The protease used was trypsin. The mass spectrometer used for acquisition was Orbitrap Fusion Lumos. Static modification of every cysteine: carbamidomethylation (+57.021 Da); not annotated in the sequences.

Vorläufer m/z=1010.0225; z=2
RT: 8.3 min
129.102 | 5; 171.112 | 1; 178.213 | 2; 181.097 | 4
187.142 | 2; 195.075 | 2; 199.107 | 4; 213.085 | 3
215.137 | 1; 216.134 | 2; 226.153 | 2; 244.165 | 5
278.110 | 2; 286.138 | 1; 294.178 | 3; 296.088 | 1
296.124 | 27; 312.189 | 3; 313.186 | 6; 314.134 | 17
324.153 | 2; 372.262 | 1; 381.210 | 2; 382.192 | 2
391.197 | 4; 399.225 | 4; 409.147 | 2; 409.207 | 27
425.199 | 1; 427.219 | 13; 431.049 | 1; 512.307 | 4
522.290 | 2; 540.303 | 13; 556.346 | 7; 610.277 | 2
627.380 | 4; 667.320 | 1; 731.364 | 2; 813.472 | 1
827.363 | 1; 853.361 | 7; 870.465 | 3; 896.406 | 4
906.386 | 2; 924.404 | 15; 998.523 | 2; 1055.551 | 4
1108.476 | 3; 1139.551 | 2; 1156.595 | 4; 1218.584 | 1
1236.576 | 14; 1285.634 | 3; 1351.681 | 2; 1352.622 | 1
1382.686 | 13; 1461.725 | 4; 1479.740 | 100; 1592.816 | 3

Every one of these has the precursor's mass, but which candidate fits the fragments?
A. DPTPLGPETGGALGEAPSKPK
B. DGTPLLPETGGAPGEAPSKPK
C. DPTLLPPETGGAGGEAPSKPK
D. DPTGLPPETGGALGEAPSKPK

C fits best. Matching the b and y ions to the spectrum gives 6 for A, 4 for B, 16 for C and 6 for D.

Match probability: 99%
Assigned peaks:
244.165 → y2 +PK
372.262 → y3 +K
556.346 → y5 +PS
627.380 → y6 +A
870.465 → y9 +GGE
998.523 → y11 +GA
1055.551 → y12 +G
1156.595 → y13 +T
1285.634 → y14 +E
1382.686 → y15 +P
1479.740 → y16 +P
1592.816 → y17 +L
213.085 → b2 +DP
314.134 → b3 +T
427.219 → b4 +L
540.303 → b5 +L
129.102 → y1-H2O
226.153 → y2-H2O
1461.725 → y16-H2O
731.364 → y16-H2O^2+
195.075 → b2-H2O
296.124 → b3-H2O
409.207 → b4-H2O
522.290 → b5-H2O
286.138 → a3
399.225 → a4
512.307 → a5
171.112 → internal PT-CO
181.097 → internal PT-H2O
187.142 → internal TL-CO
199.107 → internal PT
215.137 → internal TL
216.134 → internal SK
294.178 → internal PTL-H2O
312.189 → internal PTL
313.186 → internal PSK
324.153 → internal PPE
425.199 → internal PPET